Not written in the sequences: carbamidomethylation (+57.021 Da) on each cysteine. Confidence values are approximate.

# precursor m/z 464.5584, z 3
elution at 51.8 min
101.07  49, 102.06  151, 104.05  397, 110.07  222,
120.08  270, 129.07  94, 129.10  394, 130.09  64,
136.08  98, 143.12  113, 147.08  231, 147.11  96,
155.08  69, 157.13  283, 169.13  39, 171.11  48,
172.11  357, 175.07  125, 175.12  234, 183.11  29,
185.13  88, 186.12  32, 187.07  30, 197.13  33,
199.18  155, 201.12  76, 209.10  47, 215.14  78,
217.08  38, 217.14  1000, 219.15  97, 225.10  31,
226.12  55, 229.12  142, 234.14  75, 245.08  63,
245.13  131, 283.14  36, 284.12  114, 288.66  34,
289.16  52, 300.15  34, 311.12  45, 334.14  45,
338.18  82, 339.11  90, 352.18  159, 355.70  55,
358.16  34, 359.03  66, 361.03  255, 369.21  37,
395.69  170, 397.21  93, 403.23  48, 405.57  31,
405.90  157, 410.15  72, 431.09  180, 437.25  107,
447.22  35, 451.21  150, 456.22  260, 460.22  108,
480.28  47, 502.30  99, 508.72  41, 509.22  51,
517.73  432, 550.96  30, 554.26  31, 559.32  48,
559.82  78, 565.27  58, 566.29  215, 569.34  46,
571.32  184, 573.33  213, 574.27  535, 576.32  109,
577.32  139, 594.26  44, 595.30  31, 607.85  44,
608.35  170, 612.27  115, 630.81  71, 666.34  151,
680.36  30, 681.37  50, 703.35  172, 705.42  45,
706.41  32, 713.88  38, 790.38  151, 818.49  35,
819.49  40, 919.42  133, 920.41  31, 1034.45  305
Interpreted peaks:
mz,ion
175.12,y1+
338.18,y2+
437.25,y3+
566.29,y4+
703.35,y5+
352.18,y5++
790.38,y6+
395.69,y6++
919.42,y7+
460.22,y7++
1034.45,y8+
517.73,y8++
574.27,y9++
630.81,y10++
245.13,b2+
451.21,y7-H2O++
508.72,y8-H2O++
509.22,y8-NH3++
565.27,y9-H2O++
217.14,a2+
201.12,int ID-CO
217.08,int ES
225.10,int SH
229.12,int ID
245.08,int DE
358.16,int IDE
102.06,immonium E
104.05,immonium M
110.07,immonium H
136.08,immonium Y
Proposed peptides:
* MIIDESHEVYR	99%
Matched intensity: 46% | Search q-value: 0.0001

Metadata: This sample is of Marchantia polymorpha origin. Sample conditions: run type: fraction series; material: thallus with rhizoids; pooled conditions: Tak-1, Tak-2, Mpfer-1, Mpmri-1; extract: strong cation exchange fractionation; fraction: SCX fraction 7. Proteins were cut into peptides with trypsin. Spectra from Q Exactive Plus, fragmentation method HCD.